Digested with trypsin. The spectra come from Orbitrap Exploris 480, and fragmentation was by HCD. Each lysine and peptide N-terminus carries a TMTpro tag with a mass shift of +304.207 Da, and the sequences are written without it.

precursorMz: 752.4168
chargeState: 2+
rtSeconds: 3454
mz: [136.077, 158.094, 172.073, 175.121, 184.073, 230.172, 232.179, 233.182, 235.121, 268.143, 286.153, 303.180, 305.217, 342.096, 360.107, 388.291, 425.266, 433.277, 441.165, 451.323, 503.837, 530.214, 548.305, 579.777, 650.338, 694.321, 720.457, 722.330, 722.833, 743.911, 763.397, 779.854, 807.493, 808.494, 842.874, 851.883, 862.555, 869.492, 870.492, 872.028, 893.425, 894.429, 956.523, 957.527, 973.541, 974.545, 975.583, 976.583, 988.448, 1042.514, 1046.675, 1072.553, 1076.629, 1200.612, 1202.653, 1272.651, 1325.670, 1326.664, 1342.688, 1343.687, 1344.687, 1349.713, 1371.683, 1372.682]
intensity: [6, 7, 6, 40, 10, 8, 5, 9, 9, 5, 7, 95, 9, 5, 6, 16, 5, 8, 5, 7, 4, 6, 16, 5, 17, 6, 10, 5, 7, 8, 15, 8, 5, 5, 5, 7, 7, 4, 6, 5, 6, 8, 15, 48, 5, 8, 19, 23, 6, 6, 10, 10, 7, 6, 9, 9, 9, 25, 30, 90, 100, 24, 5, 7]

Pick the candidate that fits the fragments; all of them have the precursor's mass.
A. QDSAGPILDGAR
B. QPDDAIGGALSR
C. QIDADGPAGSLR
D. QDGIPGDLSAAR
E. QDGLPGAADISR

Answer: A (QDSAGPILDGAR).

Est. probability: 99%
Explained peaks:
m/z 158.09: y1-NH3
m/z 175.12: y1
m/z 286.15: y3-NH3
m/z 303.18: y3
m/z 305.22: cleaved tag
m/z 433.28: b1
m/z 548.31: b2
m/z 763.40: b5
m/z 869.49: y9
m/z 956.52: y10
m/z 973.54: b7